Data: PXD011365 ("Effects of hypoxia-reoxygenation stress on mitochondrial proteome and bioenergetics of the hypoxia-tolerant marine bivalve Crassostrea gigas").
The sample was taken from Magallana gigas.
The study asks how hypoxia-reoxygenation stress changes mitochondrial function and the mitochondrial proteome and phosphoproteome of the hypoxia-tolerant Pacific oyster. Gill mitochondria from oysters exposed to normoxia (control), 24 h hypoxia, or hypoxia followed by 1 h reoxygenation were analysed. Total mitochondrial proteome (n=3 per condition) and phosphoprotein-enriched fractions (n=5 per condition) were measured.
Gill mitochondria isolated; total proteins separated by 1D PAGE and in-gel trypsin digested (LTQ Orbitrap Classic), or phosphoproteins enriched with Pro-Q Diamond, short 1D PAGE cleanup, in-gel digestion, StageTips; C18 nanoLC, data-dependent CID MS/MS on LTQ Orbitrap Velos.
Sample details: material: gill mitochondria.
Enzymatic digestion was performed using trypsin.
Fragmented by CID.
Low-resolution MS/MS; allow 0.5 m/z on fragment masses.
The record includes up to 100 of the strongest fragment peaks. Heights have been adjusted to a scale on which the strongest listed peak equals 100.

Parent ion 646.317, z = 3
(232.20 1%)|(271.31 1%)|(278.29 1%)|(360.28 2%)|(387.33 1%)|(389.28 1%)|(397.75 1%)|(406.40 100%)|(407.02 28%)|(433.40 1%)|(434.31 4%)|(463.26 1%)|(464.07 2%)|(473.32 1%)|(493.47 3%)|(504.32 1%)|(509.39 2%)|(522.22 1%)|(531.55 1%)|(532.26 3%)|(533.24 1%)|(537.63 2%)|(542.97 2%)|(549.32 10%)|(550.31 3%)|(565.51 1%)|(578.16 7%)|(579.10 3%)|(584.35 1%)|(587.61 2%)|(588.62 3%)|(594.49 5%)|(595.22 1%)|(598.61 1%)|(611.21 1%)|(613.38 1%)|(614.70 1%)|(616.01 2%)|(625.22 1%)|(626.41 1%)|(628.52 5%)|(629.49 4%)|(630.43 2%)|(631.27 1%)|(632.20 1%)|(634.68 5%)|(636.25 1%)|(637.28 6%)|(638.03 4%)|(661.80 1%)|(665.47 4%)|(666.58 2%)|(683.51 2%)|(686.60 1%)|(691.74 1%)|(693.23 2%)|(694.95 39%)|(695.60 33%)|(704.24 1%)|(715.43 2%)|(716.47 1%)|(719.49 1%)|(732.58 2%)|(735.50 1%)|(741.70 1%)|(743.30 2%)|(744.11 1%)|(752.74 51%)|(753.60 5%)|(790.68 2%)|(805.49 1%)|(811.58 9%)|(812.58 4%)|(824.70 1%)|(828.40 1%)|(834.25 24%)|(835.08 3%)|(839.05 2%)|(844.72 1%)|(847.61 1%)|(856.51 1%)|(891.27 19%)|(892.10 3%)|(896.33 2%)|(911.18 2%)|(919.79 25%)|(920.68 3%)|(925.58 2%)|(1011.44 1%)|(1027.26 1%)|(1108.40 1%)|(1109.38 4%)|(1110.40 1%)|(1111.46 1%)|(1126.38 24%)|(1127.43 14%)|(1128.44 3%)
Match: VGNYDPYSDDPRLGIQK, 99%
Calculated monoisotopic mass: 1935.9327 Da
Backbone bonds with an ion: 6 of 16
Precursor neutral mass: 1935.929 Da
Assignments: 406.40 -> y7(2+); 434.31 -> b4; 532.26 -> b5-17; 533.24 -> b5-17 isotope; 549.32 -> b5; 550.31 -> b5 isotope; 594.49 -> y15(3+); 694.95 -> y12(2+); 752.74 -> y13(2+); 811.58 -> y7; 812.58 -> y7 isotope; 834.25 -> y14(2+); 891.27 -> y15(2+); 919.79 -> y16(2+); 1126.38 -> b10; 1127.43 -> b10 isotope